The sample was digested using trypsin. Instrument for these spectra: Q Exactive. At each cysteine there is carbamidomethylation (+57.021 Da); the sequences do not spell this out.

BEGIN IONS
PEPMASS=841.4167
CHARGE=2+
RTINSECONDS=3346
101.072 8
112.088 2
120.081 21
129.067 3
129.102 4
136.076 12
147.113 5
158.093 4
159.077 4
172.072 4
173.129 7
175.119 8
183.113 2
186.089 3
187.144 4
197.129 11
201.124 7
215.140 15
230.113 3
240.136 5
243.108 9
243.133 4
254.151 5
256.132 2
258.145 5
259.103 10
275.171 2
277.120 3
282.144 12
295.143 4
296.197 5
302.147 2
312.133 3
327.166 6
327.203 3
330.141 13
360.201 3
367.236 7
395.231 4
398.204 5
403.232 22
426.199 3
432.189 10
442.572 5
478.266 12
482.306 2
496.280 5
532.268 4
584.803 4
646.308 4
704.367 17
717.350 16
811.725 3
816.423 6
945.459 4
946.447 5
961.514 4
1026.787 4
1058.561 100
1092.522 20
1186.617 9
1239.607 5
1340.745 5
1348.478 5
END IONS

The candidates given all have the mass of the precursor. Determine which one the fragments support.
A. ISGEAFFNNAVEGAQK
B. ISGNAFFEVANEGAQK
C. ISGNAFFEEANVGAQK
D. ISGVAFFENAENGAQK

Answer: B

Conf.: near certain
Fragment matches: immonium Q (101.072), immonium F (120.081), y1-H2O (129.102), y1 (147.113), a2 (173.129), b2-H2O (183.113), b2 (201.124), b3-H2O (240.136), internal GNA (243.108), b3 (258.145), internal SGN (259.103), y2 (275.171), internal SGNA (330.141), y4 (403.232), b5-NH3 (426.199), y5 (532.268), y6 (646.308), y7 (717.350), y8 (816.423), y9 (945.459), y10 (1092.522), y11 (1239.607)